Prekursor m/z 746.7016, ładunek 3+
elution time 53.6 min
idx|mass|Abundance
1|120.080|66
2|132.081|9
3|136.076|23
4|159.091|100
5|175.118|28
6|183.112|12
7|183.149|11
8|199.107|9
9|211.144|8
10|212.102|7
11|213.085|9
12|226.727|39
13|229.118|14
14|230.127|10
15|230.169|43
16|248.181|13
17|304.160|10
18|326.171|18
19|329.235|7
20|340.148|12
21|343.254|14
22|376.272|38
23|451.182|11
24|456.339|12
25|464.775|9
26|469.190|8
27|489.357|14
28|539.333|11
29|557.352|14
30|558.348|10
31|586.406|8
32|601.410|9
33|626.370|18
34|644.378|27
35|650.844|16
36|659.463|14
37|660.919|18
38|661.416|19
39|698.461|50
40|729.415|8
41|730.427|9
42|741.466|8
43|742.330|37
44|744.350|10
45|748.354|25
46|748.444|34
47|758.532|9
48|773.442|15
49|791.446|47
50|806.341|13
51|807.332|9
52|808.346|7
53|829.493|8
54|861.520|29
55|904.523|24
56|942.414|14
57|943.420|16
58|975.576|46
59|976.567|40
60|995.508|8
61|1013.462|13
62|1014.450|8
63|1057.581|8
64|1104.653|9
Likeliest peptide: (tmt)-DIVSFLAWAAEPEM(ox)EER - firm
Modifications: a TMT 6/10/11-plex tag on the N-terminus and oxidation on M14; Chemical formula: C97[13C]4H153N22[15N]O32S; Monoisotopic mass: 2237.0877 Da; Share of listed intensity explained: 50%; Cleavages seen: 8 of 16; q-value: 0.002; Precursor neutral mass: 2237.083 Da; Residues whose order the peaks leave open: D1-V3, W8-E11, P12-E15
Interpreted peaks: 120.080 imm(F); 159.091 imm(W); 175.118 y1; 230.169 whole tag; 304.160 y2; 539.333 b3-H2O; 557.352 b3; 558.348 b3 isotope; 626.370 b4-H2O; 644.378 b4; 742.330 y6-CH4SO; 773.442 b5-H2O; 791.446 b5; 806.341 y6; 807.332 y6 isotope; 808.346 y6 2nd isotope; 904.523 b6; 942.414 y8-CH4SO; 943.420 y8-CH4SO isotope; 975.576 b7; 976.567 b7 isotope; 1013.462 y9-CH4SO; 1014.450 y9-CH4SO isotope

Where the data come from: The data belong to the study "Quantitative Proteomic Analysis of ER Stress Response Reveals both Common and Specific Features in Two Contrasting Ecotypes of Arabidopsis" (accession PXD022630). The origin of the sample is Arabidopsis thaliana. Sample conditions: material: whole seedlings. The digestion used trypsin. The mass spectrometer used was Q Exactive, with HCD as the fragmentation method.